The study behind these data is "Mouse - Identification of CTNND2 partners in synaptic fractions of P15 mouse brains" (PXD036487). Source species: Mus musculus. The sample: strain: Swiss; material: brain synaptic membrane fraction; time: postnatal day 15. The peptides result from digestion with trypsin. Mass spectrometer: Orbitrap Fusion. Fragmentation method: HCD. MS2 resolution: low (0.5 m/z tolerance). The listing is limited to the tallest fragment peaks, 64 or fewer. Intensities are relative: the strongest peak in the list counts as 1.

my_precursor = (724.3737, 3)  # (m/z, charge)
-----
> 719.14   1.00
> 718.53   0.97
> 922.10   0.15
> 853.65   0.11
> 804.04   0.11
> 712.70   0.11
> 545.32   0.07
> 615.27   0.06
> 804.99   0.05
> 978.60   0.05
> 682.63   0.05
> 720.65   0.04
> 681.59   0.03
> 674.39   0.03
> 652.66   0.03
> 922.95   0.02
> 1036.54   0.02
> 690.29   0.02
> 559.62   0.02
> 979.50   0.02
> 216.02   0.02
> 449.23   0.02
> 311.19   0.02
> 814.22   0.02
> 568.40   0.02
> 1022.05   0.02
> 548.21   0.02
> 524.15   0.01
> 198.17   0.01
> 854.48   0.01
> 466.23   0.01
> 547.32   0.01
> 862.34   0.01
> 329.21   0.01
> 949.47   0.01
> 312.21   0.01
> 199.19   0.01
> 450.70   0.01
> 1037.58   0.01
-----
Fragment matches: 545.32 = y5, 674.39 = y6 +E, 1036.54 = y10, 804.04 = y15++, 922.10 = y17++ +HV, 615.27 = y17+++, 978.60 = y18++ +I, 216.02 = b2 +QS, 853.65 = y16++ or b16-H2O++, 718.53 = precursor-H2O+++, 1037.58 = y10 isotope
Interpretation: QSIHVLERTASSSTEPSVSR 99%
Elemental formula: C89H151N29O34
Theoretical neutral mass: 2170.0978 Da
Share of listed intensity explained: 49%
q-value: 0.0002
Neutral mass: 2170.099 Da
Order taken from the database: Q1-S2, H4-V5, L6-A10, S11-T14, P16-R20